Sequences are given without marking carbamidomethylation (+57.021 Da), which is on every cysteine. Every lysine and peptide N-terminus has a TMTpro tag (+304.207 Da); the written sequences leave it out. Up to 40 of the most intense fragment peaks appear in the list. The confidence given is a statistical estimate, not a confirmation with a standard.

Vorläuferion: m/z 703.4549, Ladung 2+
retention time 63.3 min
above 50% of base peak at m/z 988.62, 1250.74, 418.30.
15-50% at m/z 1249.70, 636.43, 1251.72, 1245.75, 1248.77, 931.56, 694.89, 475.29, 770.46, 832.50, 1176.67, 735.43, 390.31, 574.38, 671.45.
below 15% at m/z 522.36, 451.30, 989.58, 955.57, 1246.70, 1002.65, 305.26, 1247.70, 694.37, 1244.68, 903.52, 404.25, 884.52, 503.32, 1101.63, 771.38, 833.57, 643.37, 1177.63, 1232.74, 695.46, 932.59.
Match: IGPVVNAK, secure, 99%
Modified residues: only the fixed ones; Error: +0.2 ppm; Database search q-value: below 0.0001; Precursor neutral mass: 1404.895 Da; Residues the ladder does not order: P3-V4
Labelled peaks:
- y7, 988.62
- b1, 418.30
- y3, 636.43
- y6, 931.56
- b2, 475.29
- b5, 770.46
- y4, 735.43
- a1, 390.31
- b4, 671.45
- y2, 522.36
- y1, 451.30
- y7 isotope, 989.58
- b7, 955.57
- prec-18^2+, 694.37
- b6, 884.52
- b5 isotope, 771.38
- a4, 643.37
- y6 isotope, 932.59

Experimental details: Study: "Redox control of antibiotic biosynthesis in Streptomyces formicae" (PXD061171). The sample comes from Streptomyces formicae. Sample conditions: material: whole-cell biomass; medium: SFM agar; time: 5 days growth. Digestion protease: trypsin. The instrument in this experiment was Orbitrap Eclipse; ions were fragmented by CID. The fragment scans are low resolution (about ±0.5 m/z).